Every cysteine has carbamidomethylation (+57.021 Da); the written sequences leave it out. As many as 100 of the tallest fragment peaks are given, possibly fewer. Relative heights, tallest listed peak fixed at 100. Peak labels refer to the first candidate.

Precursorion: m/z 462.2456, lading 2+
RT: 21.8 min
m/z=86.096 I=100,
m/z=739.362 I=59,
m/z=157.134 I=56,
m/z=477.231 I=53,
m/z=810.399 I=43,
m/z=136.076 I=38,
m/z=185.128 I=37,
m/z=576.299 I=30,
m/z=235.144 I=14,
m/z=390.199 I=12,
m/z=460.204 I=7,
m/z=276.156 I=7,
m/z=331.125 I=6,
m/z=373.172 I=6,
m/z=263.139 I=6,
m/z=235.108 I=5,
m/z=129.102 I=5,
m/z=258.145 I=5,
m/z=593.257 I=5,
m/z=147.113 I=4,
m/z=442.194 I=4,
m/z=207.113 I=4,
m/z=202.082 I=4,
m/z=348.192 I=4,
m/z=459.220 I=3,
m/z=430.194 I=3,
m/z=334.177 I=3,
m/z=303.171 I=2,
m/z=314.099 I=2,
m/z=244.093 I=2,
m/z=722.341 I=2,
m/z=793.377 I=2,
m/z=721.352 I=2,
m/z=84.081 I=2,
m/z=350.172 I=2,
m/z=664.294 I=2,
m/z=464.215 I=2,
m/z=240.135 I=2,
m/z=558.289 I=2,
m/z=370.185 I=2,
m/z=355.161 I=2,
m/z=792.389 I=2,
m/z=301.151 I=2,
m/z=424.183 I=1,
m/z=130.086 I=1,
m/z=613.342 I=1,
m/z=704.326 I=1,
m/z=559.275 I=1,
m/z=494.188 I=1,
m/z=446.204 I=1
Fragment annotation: 84.08 is Imm-K-NH3 | 86.10 is Imm-L/I | 129.10 is y1-H2O | 130.09 is y1-NH3 | 136.08 is Imm-Y | 147.11 is y1 | 157.13 is a2 | 185.13 is b2 | 202.08 is int SN | 207.11 is int AY-CO | 235.11 is int AY | 235.14 is int YV-CO | 244.09 is int NE | 258.15 is y2-H2O | 263.14 is int YV | 276.16 is y2 | 301.15 is int VSN | 331.13 is int SNE | 334.18 is int AYV | 348.19 is b3 | 350.17 is int YVS | 370.19 is y6^2 | 373.17 is y3-NH3 | 390.20 is y3 | 430.19 is int VSNE | 459.22 is y4-H2O | 460.20 is y4-NH3 | 464.22 is int YVSN | 477.23 is y4 | 558.29 is y5-H2O | 559.28 is y5-NH3 | 576.30 is y5 | 721.35 is y6-H2O | 722.34 is y6-NH3 | 739.36 is y6 | 792.39 is y7-H2O | 793.38 is y7-NH3 | 810.40 is y7
Sequence: IAYVSNEK
ID confidence: very strong
Mods: none; Calculated monoisotopic mass: 922.4760 Da; Error: +0.7 ppm; Matched intensity: 96%; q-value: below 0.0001; Measured neutral mass: 922.477 Da

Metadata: The sample was sourced from Prevotella intermedia ATCC 25611 = DSM 20706. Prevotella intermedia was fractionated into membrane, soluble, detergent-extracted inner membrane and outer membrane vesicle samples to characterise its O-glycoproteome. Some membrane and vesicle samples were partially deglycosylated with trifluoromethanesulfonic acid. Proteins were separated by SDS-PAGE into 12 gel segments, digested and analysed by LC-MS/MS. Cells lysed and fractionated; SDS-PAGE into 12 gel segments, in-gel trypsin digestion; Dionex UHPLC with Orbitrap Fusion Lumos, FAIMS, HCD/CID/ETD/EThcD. Conditions of this sample: strain: ATCC 25611. The protein sample was treated with trypsin for digestion. The experiment used Orbitrap Fusion Lumos as its mass spectrometer.